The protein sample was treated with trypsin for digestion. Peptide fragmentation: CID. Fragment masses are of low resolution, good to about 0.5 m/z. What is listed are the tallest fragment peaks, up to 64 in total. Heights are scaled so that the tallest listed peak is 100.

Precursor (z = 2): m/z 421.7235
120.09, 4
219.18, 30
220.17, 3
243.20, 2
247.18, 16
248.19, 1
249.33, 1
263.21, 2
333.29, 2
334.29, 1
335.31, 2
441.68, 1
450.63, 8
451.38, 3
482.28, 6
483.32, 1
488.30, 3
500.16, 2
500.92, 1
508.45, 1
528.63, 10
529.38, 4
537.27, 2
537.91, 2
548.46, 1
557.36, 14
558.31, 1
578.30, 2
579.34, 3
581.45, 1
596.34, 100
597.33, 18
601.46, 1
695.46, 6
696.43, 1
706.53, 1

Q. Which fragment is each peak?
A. {"219.18": "a2", "247.18": "b2", "333.29": "a3", "335.31": "y3", "482.28": "y4", "483.32": "y4 13C", "579.34": "y5-NH3", "596.34": "y5", "597.33": "y5 13C", "695.46": "y6"}

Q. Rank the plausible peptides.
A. FVNFTSK
Confidence: confident

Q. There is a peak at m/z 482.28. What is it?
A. The ion y4 gives the peak at m/z 482.28; it corresponds to the last 4 residues (FTSK), charge 1+.

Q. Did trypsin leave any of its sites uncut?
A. No missed cleavages.